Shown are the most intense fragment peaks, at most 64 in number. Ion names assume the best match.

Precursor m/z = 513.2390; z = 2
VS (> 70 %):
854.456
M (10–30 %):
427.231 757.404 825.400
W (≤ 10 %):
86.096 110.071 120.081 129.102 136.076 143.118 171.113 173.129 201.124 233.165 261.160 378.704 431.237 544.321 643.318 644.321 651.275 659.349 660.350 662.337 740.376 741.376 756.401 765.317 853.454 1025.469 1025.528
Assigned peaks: 651.28 y6+, 765.32 y7+ +N, 261.16 b2+ +FL, 233.17 a2+, 1025.47 precursor+, 86.10 imm(L/I), 110.07 imm(H), 120.08 imm(F), 136.08 imm(Y)
Likeliest peptide: FLNSGTYHS (high)
Elemental formula: C46H64N12O15
Share of listed intensity explained: 12%
Backbone bonds with an ion: 2 of 8
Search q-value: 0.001
Protein's organism: Homo sapiens
Neutral mass: 1024.463 Da

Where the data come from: Sample organism: Homo sapiens. Conditions of this sample: run type: fraction series; strain: SK-N-MC expressing HLA-A*02:01; material: cells; health: Ewing sarcoma; treatment: untreated; extract: HLA class I peptides (bb7.2 immunoprecipitation); fraction: 3. Which protease was used? None; the peptides were measured undigested. Instrument | Orbitrap Fusion.